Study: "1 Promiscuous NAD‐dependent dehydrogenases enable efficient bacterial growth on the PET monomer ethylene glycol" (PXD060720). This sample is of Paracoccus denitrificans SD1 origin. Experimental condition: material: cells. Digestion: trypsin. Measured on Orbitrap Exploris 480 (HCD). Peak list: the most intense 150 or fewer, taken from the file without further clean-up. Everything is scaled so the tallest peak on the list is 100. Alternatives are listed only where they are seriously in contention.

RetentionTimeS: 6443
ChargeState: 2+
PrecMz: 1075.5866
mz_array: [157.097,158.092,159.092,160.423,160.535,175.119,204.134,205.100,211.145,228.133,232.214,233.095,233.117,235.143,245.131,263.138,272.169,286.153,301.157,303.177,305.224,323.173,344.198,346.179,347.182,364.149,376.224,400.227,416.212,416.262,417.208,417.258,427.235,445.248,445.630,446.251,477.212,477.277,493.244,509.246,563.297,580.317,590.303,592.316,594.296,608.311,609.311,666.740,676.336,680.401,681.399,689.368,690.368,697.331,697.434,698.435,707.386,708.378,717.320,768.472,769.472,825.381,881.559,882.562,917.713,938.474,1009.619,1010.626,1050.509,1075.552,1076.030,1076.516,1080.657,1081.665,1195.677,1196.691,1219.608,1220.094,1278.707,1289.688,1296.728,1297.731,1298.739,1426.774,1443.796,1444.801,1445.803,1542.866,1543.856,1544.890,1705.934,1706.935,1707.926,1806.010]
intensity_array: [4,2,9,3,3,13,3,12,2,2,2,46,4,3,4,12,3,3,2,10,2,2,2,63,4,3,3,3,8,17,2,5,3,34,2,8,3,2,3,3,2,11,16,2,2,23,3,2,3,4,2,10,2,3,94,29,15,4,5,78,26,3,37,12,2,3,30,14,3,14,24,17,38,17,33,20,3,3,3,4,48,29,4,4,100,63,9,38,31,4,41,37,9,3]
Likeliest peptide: TMLVYVFTDAQIAPALLQR
Confidence: 99%
PTMs: none
Calculated mass: 2149.1605 Da
Precursor error: -0.9 ppm
Intensity explained: 84%
Bonds covered: 15 of 18
Residues whose order the peaks leave open: T1-M2, P14-L16
Fragment assignments: 175.119 y1, 303.177 y2, 416.262 y3, 697.434 y6, 768.472 y7, 881.559 y8, 1009.619 y9, 1080.657 y10, 1195.677 y11, 1296.728 y12, 1443.796 y13, 1542.866 y14, 1705.934 y15, 233.095 b2, 346.179 b3, 445.248 b4, 608.311 b5, 707.386 b6, 158.092 y1-NH3, 286.153 y2-NH3, 1278.707 y12-H2O, 1426.774 y13-NH3, 427.235 b4-H2O, 590.303 b5-H2O, 689.368 b6-H2O, 205.100 a2, 580.317 a5, 235.143 internal VY-CO, 245.131 internal ML, 263.138 internal VY, 344.198 internal MLV, 364.149 internal FTD, 376.224 internal LVY, 347.182 b3 isotope, 446.251 b4 isotope, 609.311 b5 isotope, 690.368 b6-H2O isotope, 698.435 y6 isotope, 769.472 y7 isotope, 882.562 y8 isotope, 1010.626 y9 isotope, 1081.665 y10 isotope, 1196.691 y11 isotope, 1297.731 y12 isotope, 1298.739 y12 2nd isotope, 1444.801 y13 isotope, 1445.803 y13 2nd isotope, 1706.935 y15 isotope, 1707.926 y15 2nd isotope